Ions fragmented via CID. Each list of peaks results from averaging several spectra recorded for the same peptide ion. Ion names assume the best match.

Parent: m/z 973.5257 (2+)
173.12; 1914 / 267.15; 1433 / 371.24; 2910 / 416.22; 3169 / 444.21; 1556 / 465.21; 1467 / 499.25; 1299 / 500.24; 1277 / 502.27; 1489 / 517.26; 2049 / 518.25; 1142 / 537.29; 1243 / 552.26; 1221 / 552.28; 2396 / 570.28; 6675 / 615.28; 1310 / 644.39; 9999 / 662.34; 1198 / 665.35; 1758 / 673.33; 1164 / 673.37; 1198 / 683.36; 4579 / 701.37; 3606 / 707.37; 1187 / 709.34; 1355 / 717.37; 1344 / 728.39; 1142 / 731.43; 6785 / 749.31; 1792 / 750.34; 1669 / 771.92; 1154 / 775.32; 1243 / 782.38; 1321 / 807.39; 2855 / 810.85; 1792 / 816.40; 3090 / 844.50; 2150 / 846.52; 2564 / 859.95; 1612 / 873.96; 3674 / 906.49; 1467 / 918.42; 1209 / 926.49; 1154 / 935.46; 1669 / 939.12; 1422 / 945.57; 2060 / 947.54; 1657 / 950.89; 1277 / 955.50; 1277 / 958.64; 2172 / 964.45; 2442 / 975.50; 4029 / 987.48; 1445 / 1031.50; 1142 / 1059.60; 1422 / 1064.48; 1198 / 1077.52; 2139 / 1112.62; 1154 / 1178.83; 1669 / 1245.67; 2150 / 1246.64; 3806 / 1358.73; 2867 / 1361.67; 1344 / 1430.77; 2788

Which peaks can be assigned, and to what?
y(6) at 644.39 | y(7) at 731.43 | y(8) at 844.50 | y(9) at 945.57 | y(10) at 1059.60 | y(12) at 1245.67 | y(13) at 1358.73 | b(4) at 416.22 | b(5) at 517.26 | b(7) at 701.37 | b(8) at 816.40 | y(11)-H2O at 1112.62 | b(5)-H2O at 499.25 | b(5)-NH3 at 500.24 | b(6)-H2O at 570.28 | b(7)-H2O at 683.36 | a(2) at 173.12 | a(7) at 673.37 | b(5) 13C at 518.25

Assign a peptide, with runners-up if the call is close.
1. SLQSTAIDANTLSPSLLSK	0.99

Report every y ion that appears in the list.
y6, y7, y8, y9, y10, y12 and y13.